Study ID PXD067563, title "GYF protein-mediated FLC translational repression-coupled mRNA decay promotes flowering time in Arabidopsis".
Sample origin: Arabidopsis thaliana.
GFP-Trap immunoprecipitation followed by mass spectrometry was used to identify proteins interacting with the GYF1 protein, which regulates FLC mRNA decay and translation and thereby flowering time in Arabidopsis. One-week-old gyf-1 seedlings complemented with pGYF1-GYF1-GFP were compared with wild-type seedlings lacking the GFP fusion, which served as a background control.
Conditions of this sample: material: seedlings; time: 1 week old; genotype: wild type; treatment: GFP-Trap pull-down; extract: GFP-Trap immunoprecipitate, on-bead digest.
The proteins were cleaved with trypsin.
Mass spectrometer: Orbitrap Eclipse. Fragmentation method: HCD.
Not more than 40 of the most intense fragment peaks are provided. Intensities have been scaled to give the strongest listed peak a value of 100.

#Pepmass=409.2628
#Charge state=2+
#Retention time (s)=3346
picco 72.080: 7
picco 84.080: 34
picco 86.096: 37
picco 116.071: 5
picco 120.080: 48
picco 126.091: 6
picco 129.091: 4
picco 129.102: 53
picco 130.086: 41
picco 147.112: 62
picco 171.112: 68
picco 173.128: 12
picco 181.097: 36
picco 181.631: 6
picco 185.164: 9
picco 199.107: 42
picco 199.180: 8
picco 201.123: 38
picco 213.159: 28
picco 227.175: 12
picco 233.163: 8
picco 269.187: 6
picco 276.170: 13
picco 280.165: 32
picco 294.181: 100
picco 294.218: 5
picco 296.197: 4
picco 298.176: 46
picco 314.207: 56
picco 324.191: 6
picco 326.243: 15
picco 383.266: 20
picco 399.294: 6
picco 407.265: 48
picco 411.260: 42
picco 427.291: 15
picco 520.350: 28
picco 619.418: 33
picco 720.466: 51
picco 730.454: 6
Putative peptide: PIISLFK
Certainty: less likely, 20%
Next best: SPLILFK (less likely, 15%); SPILLFK (less likely, 15%)
Peak labels, assuming the first: [(294.181, "y2"), (147.112, "y1"), (314.207, "int IIS"), (129.102, "y1-H2O"), (720.466, "y6"), (407.265, "y3"), (120.080, "imm F"), (411.260, "b4"), (130.086, "y1-NH3"), (86.096, "imm L/I"), (84.080, "imm K-NH3"), (383.266, "a4"), (427.291, "int IISL"), (276.170, "y2-H2O"), (296.197, "int IIS-H2O")]